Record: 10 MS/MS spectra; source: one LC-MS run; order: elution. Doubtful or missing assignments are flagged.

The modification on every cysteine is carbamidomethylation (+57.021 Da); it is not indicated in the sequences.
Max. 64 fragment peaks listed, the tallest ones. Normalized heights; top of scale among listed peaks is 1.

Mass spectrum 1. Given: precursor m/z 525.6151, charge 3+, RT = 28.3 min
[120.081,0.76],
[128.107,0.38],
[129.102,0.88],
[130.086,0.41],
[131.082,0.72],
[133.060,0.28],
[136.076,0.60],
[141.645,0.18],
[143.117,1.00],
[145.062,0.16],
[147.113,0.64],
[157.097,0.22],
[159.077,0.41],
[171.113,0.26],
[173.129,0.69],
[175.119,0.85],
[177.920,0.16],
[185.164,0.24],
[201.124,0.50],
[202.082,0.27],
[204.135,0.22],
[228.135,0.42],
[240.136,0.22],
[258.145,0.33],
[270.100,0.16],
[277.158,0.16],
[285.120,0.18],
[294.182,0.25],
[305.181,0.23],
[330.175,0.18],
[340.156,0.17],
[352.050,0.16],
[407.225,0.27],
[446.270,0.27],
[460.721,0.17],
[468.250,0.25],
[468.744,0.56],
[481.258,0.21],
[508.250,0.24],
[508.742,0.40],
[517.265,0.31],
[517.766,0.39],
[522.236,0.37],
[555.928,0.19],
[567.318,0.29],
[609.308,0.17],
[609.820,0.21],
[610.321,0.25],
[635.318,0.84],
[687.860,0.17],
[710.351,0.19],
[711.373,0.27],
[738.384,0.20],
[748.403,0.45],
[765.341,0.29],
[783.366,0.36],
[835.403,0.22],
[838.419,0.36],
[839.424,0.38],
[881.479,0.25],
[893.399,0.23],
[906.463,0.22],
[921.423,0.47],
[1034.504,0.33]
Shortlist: {"VTGVAILHYSNSQGK isolated at M+1": "likely, 70%", "VTGVAILHYSN[Deamidated]SQGK": "unlikely, 20%", "VTGVAILHYSNSQ[Deamidated]GK": "unlikely, 5%"}
Ions assigned, taking the likeliest candidate:
147.113,y1
204.135,y2
783.366,y7
460.721,y8 2+
517.265,y9 2+
609.308,y11 2+
201.124,b2
258.145,b3
129.102,y1-H2O
130.086,y1-NH3
765.341,y7-H2O
508.250,y9-H2O 2+
508.742,y9-NH3 2+
240.136,b3-H2O
173.129,a2
228.135,internal-GVA
136.076,immonium Y
517.766,y9 2+ iso1

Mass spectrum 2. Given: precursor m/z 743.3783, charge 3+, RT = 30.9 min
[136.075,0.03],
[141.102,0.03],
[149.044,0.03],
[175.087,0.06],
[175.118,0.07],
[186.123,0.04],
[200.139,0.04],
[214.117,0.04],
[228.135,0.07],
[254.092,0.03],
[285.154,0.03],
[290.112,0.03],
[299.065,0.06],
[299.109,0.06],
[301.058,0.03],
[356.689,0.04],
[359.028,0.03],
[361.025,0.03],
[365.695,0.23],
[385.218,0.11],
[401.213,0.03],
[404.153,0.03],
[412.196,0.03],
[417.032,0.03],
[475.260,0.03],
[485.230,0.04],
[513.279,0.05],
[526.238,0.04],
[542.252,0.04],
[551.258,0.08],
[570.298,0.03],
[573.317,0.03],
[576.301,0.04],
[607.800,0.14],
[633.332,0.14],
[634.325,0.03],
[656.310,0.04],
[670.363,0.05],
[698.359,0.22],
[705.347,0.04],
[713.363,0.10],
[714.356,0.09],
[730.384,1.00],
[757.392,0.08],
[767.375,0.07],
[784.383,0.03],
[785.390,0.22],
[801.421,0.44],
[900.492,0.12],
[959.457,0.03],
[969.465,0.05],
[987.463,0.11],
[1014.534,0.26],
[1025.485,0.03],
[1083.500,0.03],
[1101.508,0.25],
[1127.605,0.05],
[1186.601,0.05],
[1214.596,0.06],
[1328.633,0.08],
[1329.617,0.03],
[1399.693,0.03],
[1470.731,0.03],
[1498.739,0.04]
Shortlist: {"RLDQGQSW[Oxidation]NINVAPGTTQAR": "probable, 90%"}
Ions assigned:
175.118,y1
475.260,y4
633.332,y6
730.384,y7
365.695,y7 2+
801.421,y8
401.213,y8 2+
900.492,y9
1014.534,y10
385.218,b3
513.279,b4
570.298,b5
698.359,b6
785.390,b7
987.463,b8
1101.508,b9
551.258,b9 2+
1214.596,b10
607.800,b10 2+
1328.633,b11
714.356,b12 2+
1498.739,b13
713.363,y7-NH3
356.689,y7-H2O 2+
767.375,b7-H2O
485.230,b8-H2O 2+
1083.500,b9-H2O
542.252,b9-H2O 2+
656.310,b11-NH3 2+
705.347,b12-H2O 2+
670.363,a6
757.392,a7
1186.601,a10
186.123,internal-NV-CO
200.139,internal-NI-CO
214.117,internal-NV
228.135,internal-NI
285.154,internal-NVA
290.112,internal-SW[Oxidation]
404.153,internal-SW[Oxidation]N

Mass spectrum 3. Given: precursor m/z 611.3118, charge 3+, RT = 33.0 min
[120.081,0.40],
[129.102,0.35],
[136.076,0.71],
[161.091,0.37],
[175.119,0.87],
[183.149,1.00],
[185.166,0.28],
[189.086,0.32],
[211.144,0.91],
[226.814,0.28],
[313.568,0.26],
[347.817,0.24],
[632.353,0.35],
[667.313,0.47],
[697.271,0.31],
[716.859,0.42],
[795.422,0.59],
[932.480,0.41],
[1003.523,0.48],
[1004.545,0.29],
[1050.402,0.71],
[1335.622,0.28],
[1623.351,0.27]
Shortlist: {"STPLVSNEAHYNVIMR isolated at M+1": "confident, 99%"}
Ions assigned:
175.119,y1
632.353,y5
795.422,y6
932.480,y7
1003.523,y8
667.313,y11 2+
716.859,y12 2+
189.086,b2
161.091,a2
183.149,internal-PL-CO
211.144,internal-PL
136.076,immonium Y

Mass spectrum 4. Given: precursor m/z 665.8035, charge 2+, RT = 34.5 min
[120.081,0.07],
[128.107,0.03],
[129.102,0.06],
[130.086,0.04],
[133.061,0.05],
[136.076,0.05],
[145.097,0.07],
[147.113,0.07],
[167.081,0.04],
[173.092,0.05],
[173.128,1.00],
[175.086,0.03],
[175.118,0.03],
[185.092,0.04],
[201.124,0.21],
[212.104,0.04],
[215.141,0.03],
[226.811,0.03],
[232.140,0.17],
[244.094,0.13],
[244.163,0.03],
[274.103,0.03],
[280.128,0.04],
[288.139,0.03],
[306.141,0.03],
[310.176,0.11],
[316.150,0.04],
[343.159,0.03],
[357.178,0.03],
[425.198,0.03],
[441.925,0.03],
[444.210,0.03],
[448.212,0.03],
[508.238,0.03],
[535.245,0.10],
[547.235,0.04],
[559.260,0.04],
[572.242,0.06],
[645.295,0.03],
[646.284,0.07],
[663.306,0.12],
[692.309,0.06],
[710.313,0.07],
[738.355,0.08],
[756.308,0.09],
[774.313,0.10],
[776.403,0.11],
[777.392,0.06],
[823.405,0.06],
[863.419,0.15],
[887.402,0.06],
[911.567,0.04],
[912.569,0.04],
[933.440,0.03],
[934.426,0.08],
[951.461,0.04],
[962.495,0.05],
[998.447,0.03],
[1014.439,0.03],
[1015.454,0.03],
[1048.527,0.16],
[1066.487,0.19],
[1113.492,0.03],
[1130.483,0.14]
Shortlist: {"TVDQLW[Oxidation]M[Oxidation]DYK": "probable, 90%"}
Ions assigned:
147.113,y1
310.176,y2
572.242,y4
774.313,y5
887.402,y6
1015.454,y7
1130.483,y8
201.124,b2
316.150,b3
444.210,b4
129.102,y1-H2O
130.086,y1-NH3
508.238,y4-CH4SO
710.313,y5-CH4SO
756.308,y5-H2O
951.461,y7-CH4SO
1066.487,y8-CH4SO
173.128,a2
244.094,internal-DQ
343.159,internal-VDQ
357.178,internal-DQL
136.076,immonium Y

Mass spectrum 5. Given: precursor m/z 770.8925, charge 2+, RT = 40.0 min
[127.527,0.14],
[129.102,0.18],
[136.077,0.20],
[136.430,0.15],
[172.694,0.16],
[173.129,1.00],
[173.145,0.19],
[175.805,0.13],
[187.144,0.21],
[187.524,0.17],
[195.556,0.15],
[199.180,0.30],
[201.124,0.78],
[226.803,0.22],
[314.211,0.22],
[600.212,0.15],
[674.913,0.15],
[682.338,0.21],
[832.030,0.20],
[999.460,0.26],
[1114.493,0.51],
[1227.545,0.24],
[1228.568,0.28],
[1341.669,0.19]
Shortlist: {"SILLDDTTTFTGEK": "probable, 90%"}
Ions assigned:
682.338,y6
999.460,y9
1114.493,y10
201.124,b2
314.211,b3
129.102,y1-H2O
173.129,a2

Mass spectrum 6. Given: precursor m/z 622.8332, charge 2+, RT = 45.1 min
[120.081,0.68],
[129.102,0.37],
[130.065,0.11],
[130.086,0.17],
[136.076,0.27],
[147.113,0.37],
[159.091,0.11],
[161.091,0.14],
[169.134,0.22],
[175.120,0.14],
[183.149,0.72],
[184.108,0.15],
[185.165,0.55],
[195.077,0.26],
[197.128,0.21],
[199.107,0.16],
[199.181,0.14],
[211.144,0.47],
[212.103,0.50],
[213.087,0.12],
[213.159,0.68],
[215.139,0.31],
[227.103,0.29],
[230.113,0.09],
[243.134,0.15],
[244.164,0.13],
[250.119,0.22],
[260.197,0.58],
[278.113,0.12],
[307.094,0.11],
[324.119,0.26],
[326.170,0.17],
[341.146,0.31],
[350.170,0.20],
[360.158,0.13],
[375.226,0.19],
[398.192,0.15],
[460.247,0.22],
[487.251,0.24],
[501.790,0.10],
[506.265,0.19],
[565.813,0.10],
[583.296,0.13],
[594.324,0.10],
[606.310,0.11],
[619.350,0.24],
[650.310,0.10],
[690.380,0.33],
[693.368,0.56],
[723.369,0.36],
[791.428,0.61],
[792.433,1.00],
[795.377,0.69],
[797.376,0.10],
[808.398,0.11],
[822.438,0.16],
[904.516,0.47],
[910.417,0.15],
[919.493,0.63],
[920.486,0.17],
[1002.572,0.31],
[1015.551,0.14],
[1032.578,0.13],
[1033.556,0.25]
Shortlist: {"NPELTALMDLK": "confident, 99%"}
Ions assigned:
147.113,y1
260.197,y2
375.226,y3
506.265,y4
619.350,y5
690.380,y6
791.428,y7
904.516,y8
1033.556,y9
565.813,y10 2+
212.103,b2
341.146,b3
129.102,y1-H2O
130.086,y1-NH3
1015.551,y9-H2O
195.077,b2-NH3
324.119,b3-NH3
184.108,a2
360.158,internal-LMD

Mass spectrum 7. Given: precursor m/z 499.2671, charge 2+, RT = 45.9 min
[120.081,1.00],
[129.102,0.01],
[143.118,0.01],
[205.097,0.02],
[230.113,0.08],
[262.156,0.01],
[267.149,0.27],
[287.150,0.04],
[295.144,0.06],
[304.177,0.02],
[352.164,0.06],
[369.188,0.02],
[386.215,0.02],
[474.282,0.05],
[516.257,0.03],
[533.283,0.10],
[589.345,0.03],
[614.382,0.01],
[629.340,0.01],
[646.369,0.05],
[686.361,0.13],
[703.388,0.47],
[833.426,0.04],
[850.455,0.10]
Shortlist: {"FFGLFRPN": "confident, 99%"}
Ions assigned:
230.113,y2
386.215,y3
533.283,y4
267.149,y4 2+
646.369,y5
703.388,y6
850.455,y7
295.144,b2
352.164,b3
369.188,y3-NH3
516.257,y4-NH3
629.340,y5-NH3
686.361,y6-NH3
833.426,y7-NH3
205.097,internal-FG
304.177,internal-FR
474.282,internal-GLFR
120.081,immonium F

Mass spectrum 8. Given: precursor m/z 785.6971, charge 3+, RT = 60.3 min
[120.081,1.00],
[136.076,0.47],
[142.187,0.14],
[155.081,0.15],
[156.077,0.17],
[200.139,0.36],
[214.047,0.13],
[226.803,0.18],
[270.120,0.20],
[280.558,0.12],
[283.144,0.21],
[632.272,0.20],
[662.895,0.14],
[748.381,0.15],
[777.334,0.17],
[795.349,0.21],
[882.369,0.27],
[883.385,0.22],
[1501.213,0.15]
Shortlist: {"FYTGPTVFAFGDGLSYSQFNH": "probable, 90%"}
Ions assigned:
156.077,y1
270.120,y2
632.272,y5
795.349,y6
882.369,y7
777.334,y6-H2O
748.381,b7-H2O
283.144,a2
155.081,internal-GP
120.081,immonium F
136.076,immonium Y

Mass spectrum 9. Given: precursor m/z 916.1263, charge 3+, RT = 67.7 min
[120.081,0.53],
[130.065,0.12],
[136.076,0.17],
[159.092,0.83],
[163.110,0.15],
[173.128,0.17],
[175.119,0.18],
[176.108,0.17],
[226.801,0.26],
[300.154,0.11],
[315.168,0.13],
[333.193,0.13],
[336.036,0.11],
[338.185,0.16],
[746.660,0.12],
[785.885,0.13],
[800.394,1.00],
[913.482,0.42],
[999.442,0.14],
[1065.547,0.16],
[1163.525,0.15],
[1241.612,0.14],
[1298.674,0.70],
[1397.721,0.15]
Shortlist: {"SINIDM[Oxidation]ATETAWVGSGALLGELYYR": "probable, 85%"}
Ions assigned:
175.119,y1
338.185,y2
800.394,y6
913.482,y7
1298.674,y12
315.168,b3
1163.525,b11
173.128,a2
300.154,internal-LGE
136.076,immonium Y
159.092,immonium W

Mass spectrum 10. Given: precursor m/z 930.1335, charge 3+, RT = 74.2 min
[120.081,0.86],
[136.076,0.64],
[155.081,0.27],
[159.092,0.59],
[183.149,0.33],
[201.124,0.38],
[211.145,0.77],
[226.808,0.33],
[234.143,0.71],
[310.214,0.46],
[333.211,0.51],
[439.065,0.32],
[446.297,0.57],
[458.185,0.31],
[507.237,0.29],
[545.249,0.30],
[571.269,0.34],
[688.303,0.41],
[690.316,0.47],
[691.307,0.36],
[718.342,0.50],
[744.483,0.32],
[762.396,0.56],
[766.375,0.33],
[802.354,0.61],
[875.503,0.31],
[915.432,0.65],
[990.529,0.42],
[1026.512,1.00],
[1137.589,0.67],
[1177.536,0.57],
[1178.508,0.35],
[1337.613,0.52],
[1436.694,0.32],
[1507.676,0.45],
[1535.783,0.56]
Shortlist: {"TSTDALFPPGSWYNLFDMAQVIVSK isolated at M+1": "probable, 90%"}
Ions assigned:
234.143,y2
333.211,y3
446.297,y4
875.503,y8
990.529,y9
1137.589,y10
1026.512,y18 2+
458.185,b5-H2O
571.269,b6-H2O
718.342,b7-H2O
155.081,internal-PG
688.303,internal-PPGSWY
120.081,immonium F
136.076,immonium Y
159.092,immonium W

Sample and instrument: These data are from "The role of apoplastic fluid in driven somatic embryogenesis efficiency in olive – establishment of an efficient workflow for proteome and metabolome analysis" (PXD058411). Taxonomy: Olea europaea subsp. europaea. Conditioned medium centrifuged, filtered (0.45/0.22 µm), lyophilized, TCA/acetone precipitated (or loaded directly), S-Trap trypsin digestion, C18 StageTip cleanup; nanoLC on 50 cm C18, 90 min gradient, Orbitrap Exploris 240 positive DDA top20 HCD. Recorded for this sample: strain: cultivar Galega vulgar, embryogenic line; material: conditioned culture medium (secretome). enzyme=trypsin. Data acquired on Orbitrap Exploris 240.